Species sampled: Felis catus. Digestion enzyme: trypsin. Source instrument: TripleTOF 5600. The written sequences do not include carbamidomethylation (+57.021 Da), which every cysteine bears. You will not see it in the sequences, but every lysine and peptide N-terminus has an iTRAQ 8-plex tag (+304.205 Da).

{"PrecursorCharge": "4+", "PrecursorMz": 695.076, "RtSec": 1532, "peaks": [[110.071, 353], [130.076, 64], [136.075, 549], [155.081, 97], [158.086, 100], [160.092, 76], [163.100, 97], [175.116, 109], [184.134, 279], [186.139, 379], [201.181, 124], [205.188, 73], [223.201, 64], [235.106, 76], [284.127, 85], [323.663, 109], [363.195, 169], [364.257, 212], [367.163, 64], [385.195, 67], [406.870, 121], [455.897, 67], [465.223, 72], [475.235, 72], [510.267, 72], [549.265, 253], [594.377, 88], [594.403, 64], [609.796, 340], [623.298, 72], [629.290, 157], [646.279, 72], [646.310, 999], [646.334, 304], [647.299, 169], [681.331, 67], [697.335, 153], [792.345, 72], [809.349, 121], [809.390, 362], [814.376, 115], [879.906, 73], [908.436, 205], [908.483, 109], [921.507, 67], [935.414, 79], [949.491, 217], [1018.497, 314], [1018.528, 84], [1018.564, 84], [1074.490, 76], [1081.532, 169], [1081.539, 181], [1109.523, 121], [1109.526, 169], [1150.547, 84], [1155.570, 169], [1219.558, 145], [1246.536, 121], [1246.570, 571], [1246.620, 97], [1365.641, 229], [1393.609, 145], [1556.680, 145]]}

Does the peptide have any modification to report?
No, nothing to report.

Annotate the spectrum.
imm(H) (110.071); imm(Y) (136.075); PG internal (155.081); y1 (175.116); YA internal (235.106); y6^2 (323.663); y3 (363.195); b8^3 (465.223); y5 (549.265); y6-17 (629.290); y6 (646.310); b8^2 (697.335); y7-17 (792.345); y7 (809.390); b10^2 (814.376); y8 (908.436); b13^2 (935.414); b5 (949.491); y9-18 (1018.497); b6 (1109.523); y11 (1150.547); b7 (1246.570); b9 (1556.680)

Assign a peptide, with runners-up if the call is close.
TREEECHFYAGGQVYPGETSR
Match probability: 0.99